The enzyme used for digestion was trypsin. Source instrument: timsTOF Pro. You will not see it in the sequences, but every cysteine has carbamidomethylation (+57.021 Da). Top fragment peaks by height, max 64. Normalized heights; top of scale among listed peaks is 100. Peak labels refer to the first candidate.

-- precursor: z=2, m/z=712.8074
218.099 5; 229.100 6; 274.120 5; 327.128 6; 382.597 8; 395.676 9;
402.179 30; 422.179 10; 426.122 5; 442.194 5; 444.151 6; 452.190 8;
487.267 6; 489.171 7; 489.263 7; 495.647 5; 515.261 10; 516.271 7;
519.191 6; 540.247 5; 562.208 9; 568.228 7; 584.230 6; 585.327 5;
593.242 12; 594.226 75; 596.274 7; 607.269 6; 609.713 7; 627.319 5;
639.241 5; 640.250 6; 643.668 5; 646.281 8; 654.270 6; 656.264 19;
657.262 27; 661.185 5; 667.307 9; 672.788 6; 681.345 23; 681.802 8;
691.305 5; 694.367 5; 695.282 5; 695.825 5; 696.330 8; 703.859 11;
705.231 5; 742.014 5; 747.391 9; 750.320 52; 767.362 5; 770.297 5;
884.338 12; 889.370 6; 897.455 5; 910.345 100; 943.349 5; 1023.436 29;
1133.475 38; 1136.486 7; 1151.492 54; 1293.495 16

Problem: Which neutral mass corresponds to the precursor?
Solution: 1423.600 Da = 2 × (m/z − 1.00728).

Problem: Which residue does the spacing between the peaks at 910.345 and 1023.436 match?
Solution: The gap comes to 113.091. The residue that fits is leucine or isoleucine (L/I), residue mass 113.084.

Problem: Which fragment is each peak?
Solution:
y3: 422.179
y5: 594.226
y6: 750.320
y7: 910.345
y8: 1023.436
y9: 1151.492
y10 2+: 656.264
b2: 274.120
b3: 402.179
b4: 515.261
y4-H2O: 519.191
y9-H2O: 1133.475
y10-H2O: 1293.495
a4: 487.267
int(CQLC): 562.208

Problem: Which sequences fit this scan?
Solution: LCQLCRGDCSR (0.99)

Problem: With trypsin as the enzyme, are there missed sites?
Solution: Yes, 1: after R6.

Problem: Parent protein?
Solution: Serotransferrin (tfa, A0A8D0AFZ3, Sander lucioperca), residues 181 to 191.

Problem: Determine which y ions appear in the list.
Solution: y3, y5, y6, y7, y8, y9 and y10.